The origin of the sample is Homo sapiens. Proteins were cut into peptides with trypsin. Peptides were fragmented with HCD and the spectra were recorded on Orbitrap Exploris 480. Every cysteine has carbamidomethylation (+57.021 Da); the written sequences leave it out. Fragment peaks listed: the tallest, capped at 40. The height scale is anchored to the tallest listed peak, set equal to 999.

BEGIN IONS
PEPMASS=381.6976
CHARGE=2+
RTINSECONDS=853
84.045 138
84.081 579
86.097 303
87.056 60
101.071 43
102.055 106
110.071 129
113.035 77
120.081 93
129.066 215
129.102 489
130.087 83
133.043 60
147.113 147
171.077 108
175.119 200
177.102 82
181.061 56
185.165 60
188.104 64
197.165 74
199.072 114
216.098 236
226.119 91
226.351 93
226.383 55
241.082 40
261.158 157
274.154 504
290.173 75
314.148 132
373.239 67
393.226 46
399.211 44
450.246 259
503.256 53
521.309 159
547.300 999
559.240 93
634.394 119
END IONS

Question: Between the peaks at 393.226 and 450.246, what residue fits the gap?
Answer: The residue matching the gap of 57.020 is glycine (G), residue mass 57.021.

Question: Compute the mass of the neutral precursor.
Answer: Using (m/z − 1.00728) × 2, the mass is 761.381 Da.

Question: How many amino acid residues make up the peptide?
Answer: 7 residues in total.

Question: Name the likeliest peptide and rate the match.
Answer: TNPGAFR
Probability: 0.95
Competing matches: nothing close

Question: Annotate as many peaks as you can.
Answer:
87.056: immonium N
120.081: immonium F
175.119: y1
188.104: a2
199.072: b2-NH3
216.098: b2
226.119: int PGA
274.154: y5(2+)
393.226: y3
450.246: y4
547.300: y5

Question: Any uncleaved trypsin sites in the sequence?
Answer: Zero.